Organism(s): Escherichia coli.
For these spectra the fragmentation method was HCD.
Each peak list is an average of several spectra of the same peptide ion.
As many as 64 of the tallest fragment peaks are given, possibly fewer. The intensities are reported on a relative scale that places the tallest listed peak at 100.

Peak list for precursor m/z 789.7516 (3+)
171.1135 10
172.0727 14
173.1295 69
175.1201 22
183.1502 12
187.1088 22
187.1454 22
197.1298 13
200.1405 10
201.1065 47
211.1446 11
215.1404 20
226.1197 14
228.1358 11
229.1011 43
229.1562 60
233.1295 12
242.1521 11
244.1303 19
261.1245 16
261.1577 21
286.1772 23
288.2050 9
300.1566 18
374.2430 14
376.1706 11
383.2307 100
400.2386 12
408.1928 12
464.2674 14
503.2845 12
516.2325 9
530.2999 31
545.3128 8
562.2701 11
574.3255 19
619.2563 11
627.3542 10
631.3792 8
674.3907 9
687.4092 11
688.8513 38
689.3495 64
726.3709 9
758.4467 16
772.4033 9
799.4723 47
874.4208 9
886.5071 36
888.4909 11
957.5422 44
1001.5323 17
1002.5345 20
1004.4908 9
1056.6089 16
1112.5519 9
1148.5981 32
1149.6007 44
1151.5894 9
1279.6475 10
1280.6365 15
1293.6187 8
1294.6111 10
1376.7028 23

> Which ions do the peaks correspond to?
171.1135 b2+, 175.1201 y1+, 288.2050 y2+, 400.2386 y7++, 516.2325 b5+, 631.3792 y5+, 726.3709 b7+, 799.4723 y7+, 886.5071 y8+, 957.5422 y9+, 1056.6089 y10+, 1112.5519 b11+, 1294.6111 b13-NH3+

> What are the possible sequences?
LGTDEPLSLEGAQVASPALTELR
Probability correct: 0.99